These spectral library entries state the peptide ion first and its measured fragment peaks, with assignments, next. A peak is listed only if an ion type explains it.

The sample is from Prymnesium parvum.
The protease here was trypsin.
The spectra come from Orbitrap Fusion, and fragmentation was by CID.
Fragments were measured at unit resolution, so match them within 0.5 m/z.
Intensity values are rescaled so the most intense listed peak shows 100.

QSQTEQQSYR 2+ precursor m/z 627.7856
327.20		8 <b3-NH3>
338.16		14 <y2>
425.21		30 <y3>
426.18		10 <y3 isotope>
428.12		14 <b4-NH3>
553.27		20 <y4>
557.21		11 <b5-NH3>
558.18		4 <b5-NH3 isotope>
574.29		4 <b5>
618.76		100 <p-H2O^2>
681.35		35 <y5>
682.38		9 <y5 isotope>
810.36		12 <y6>
811.47		7 <y6 isotope>
900.31		6 <b8-NH3>
911.48		7 <y7>
1039.48		6 <y8>
Conf.: confident, 99%

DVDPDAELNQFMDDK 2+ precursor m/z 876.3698
330.19		10 <b3>
377.20		17 <y3>
613.26		35 <b6>
655.36		30 <y5>
711.70		100 <y12^2>
742.32		28 <b7>
743.23		15 <b7 isotope>
769.42		93 <y13^2>
783.29		19 <y6>
855.41		16 <b8>
867.40		40 <p-H2O^2>
897.31		28 <y7>
898.47		12 <y7 isotope>
1010.58		26 <y8>
1097.46		21 <b10>
1139.57		24 <y9>
1140.54		12 <y9 isotope>
1244.62		14 <b11>
1325.61		9 <y11>
1375.46		17 <b12>
1422.64		28 <y12>
Conf.: confident, 99%